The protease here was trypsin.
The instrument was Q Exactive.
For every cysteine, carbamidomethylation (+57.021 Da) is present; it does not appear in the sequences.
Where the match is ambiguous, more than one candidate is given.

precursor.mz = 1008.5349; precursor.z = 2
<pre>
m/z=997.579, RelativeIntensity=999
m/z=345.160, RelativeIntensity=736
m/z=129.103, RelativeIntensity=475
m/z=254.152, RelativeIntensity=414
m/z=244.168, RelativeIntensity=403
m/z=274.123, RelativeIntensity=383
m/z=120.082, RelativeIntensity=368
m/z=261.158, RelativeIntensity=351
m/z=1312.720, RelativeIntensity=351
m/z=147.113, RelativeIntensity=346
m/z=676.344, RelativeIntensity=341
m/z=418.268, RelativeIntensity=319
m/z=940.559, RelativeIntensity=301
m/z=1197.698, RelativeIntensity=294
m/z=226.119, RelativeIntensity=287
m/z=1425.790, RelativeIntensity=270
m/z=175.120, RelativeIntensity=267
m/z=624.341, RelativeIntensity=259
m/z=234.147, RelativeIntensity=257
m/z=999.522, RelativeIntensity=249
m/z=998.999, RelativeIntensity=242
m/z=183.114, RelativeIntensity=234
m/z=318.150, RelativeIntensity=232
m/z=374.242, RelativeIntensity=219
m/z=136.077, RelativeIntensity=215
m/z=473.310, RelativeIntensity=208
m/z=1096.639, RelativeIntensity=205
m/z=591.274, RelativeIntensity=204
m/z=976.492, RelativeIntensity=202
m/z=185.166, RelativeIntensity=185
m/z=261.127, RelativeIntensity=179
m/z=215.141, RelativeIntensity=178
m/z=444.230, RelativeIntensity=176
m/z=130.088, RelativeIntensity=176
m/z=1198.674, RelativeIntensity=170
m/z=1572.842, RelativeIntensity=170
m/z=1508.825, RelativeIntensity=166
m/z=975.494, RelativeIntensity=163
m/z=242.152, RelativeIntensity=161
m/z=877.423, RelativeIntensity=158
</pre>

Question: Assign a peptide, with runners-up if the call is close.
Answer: LCAVM(+15.99)LDTVGPELQVINK
ID confidence: high

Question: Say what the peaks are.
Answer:
129.103  y1-H2O
130.088  y1-NH3
147.113  y1
242.152  int(LQ)
254.152  int(VGP)
261.127  int(M(+15.99)L)
261.158  y2
274.123  b2
318.150  int(AVM(+15.99))
345.160  b3
374.242  y3
444.230  b4
473.310  y4
591.274  b5
940.559  y8
997.579  y9
999.522  parent-H2O(2+)
1096.639  y10
1197.698  y11
1312.720  y12
1425.790  y13
1572.842  y14